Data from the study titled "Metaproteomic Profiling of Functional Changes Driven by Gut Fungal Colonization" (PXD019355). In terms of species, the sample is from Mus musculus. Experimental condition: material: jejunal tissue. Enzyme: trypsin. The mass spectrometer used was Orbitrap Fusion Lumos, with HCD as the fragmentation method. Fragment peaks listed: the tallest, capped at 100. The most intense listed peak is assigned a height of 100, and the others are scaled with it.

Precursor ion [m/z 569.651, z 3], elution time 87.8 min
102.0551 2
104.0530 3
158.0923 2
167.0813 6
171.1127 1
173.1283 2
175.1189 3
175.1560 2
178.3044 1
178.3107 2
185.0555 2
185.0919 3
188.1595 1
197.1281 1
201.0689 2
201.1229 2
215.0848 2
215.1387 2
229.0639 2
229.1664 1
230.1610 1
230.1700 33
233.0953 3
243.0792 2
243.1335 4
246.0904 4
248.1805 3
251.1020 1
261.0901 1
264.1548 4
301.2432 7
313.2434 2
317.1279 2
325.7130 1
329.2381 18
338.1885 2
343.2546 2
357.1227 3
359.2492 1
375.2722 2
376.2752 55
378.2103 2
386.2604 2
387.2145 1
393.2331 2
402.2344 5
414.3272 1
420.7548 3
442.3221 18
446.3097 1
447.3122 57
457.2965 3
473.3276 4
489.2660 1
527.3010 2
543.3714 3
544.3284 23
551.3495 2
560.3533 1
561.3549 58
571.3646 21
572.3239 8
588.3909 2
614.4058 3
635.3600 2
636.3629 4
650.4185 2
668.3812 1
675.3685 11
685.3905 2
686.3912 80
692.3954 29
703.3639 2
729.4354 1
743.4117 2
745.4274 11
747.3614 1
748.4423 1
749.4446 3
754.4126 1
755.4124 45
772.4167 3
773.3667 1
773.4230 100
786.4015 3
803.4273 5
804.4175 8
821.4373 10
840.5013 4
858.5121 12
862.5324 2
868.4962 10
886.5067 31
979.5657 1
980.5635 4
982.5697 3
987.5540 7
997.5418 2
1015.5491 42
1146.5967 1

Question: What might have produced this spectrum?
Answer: (+229.16)-VLEDSLEMNAK(+229.16)
Est. probability: 0.99

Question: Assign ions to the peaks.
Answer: 102.0551 [immonium E], 104.0530 [immonium M], 173.1283 [SL-CO internal], 201.1229 [SL internal], 215.1387 [LE-CO internal], 230.1700 [whole tag], 233.0953 [EM-CO internal], 243.0792 [EM-H2O internal], 243.1335 [LE internal], 246.0904 [MN internal], 261.0901 [EM internal], 301.2432 [a1], 317.1279 [MNA internal], 329.2381 [b1], 338.1885 [y4-NH3++], 359.2492 [y1-NH3], 376.2752 [y1], 414.3272 [a2], 442.3221 [b2], 447.3122 [y2], 543.3714 [a3], 544.3284 [y3-NH3], 561.3549 [y3], 571.3646 [b3], 668.3812 [b4-H2O], 675.3685 [y4-NH3], 686.3912 [b4], 692.3954 [y4], 745.4274 [a5], 755.4124 [b5-H2O], 773.4230 [b5], 803.4273 [y5-H2O], 804.4175 [y5-NH3], 821.4373 [y5], 858.5121 [a6], 868.4962 [b6-H2O], 886.5067 [b6], 987.5540 [a7], 997.5418 [b7-H2O], 1015.5491 [b7], 1146.5967 [b8]

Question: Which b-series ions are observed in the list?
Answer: b1, b2, b3, b4, b5, b6, b7 and b8.

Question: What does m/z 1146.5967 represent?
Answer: m/z 1146.5967: b8, the first 8 residues (VLEDSLEM), charge 1+.

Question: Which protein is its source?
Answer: Meprin A subunit beta (Mep1b, Q61847), residues 79 to 89.

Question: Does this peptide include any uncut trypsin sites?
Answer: The peptide contains none.